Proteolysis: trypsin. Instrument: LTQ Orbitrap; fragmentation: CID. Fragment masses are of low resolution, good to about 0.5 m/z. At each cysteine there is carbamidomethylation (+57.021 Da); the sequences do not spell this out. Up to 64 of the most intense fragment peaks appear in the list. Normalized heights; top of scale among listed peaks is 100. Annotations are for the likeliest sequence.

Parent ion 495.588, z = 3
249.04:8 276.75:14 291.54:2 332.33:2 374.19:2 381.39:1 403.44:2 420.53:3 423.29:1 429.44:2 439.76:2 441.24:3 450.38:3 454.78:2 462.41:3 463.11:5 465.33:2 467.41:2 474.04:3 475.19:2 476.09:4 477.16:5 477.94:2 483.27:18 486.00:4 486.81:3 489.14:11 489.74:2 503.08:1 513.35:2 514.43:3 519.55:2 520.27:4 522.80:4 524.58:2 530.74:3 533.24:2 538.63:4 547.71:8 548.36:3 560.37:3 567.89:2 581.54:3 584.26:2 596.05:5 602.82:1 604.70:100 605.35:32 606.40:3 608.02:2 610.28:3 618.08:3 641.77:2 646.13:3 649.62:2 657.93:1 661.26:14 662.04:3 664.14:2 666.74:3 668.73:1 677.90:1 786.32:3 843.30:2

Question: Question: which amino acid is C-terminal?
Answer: Arginine, R.

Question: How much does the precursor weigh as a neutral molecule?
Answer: 1483.742 Da. Working: subtract the proton mass 1.00728 from the m/z, then multiply by 3.

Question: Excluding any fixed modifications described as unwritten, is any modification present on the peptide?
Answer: No, there is none to report.

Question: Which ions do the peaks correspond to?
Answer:
* 560.37 = y4
* 483.27 = y9++
* 604.70 = y11++
* 661.26 = y12++
* 520.27 = b4
* 374.19 = b3-NH3
* 249.04 = a2 or y7-NH3+++

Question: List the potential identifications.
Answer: YLNEGFSGGEKKR
Reliability: 0.99

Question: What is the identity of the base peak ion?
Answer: It is y11++ at m/z 604.70: the last 11 residues (NEGFSGGEKKR), charge 2+.